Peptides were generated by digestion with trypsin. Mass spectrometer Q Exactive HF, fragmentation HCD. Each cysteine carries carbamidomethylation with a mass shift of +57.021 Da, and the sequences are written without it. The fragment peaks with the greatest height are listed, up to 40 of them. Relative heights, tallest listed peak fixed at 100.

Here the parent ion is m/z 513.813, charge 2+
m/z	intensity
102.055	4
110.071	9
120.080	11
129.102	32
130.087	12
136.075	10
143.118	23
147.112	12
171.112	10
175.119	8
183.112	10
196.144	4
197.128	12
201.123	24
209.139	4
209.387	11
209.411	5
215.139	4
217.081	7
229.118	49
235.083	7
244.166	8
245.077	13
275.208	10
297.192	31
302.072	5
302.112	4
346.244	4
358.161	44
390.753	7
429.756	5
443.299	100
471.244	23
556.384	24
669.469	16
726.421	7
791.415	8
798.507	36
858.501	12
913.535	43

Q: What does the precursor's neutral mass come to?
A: By the relation M = (m/z − 1.00728) × 2, M is 1025.611 Da.

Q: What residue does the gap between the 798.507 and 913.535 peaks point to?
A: Here the gap is 115.028, a match for aspartate (D) with its residue mass of 115.027.

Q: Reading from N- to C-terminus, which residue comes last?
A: K, lysine.

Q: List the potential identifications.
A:
- IDELIPAKK (almost certain)

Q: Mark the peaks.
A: 102.055 = immonium E, 129.102 = y1-H2O, 130.087 = y1-NH3, 147.112 = y1, 201.123 = a2, 217.081 = internal DE-CO, 229.118 = b2, 245.077 = internal DE, 275.208 = y2, 297.192 = internal PAK, 346.244 = y3, 358.161 = b3, 390.753 = y7-H2O^2, 443.299 = y4, 471.244 = b4, 556.384 = y5, 669.469 = y6, 798.507 = y7, 913.535 = y8

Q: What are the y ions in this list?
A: y1, y2, y3, y4, y5, y6, y7 and y8.

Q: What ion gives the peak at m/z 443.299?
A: m/z 443.299 is labelled y4, which refers to the last 4 residues (PAKK), charge 1+.

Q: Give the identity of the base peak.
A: m/z 443.299 is assigned as y4, that is, the last 4 residues (PAKK), charge 1+.